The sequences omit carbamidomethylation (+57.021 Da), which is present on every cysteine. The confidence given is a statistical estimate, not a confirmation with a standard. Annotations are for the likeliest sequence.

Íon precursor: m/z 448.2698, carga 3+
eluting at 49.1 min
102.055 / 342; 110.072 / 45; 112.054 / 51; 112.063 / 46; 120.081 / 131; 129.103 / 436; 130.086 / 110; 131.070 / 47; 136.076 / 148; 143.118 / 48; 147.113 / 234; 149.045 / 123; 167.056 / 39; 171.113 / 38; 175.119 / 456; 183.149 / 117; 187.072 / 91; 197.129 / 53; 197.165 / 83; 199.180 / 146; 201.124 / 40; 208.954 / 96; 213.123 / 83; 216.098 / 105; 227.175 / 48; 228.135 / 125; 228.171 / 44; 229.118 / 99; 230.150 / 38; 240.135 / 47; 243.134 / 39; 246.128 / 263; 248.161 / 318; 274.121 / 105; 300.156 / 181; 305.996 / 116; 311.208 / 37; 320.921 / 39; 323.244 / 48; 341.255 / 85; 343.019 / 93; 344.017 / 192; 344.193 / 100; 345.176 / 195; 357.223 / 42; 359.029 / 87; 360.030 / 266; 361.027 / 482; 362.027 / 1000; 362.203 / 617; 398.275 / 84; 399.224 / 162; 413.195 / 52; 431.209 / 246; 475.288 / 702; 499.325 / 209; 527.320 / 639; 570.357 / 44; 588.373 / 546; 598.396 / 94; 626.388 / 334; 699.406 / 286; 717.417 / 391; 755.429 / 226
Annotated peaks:
m/z 102.055: imm. E
m/z 129.103: y1-H2O+
m/z 130.086: y1-NH3+
m/z 143.118: int IG-CO
m/z 147.113: y1+
m/z 171.113: int IG
m/z 187.072: int GE
m/z 199.180: int LI-CO
m/z 201.124: int EV-CO
m/z 216.098: int NT
m/z 227.175: int LI
m/z 228.135: int IN
m/z 228.171: b2+
m/z 229.118: int EV
m/z 230.150: y2-H2O+
m/z 243.134: int EL
m/z 248.161: y2+
m/z 300.156: int IGE
m/z 323.244: b3-H2O+
m/z 341.255: b3+
m/z 344.193: y3-H2O+
m/z 345.176: y3-NH3+
m/z 362.203: y3+
m/z 398.275: b4+
m/z 399.224: int VIGE
m/z 475.288: y4+
m/z 499.325: a5+
m/z 527.320: b5+
m/z 570.357: y5-H2O+
m/z 588.373: y5+
m/z 598.396: a6+
m/z 626.388: b6+
m/z 699.406: y6-H2O+
m/z 717.417: y6+
m/z 755.429: b7+
Shortlist:
* KVIGEVELINTK - 0.99
Modified residues: none
Elemental formula: C60H107N15O19
Theoretical neutral mass: 1341.7868 Da
Precursor error: +0.6 ppm
Backbone bonds with an ion: 10 of 11
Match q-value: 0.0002
From protein: serine-type D-Ala-D-Ala carboxypeptidase (dacF, Q18BF4)
Residues: 357-368
Neutral mass: 1341.788 Da
Order taken from the database: K1-V2

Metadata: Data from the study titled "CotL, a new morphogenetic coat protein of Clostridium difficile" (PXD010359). The biological source of the sample is Clostridioides difficile 630. Experimental condition: strain: 630; material: spores; extract: total spore proteins, urea 8 M. The protein sample was treated with trypsin for digestion. Recorded with HCD fragmentation (instrument: Q Exactive HF).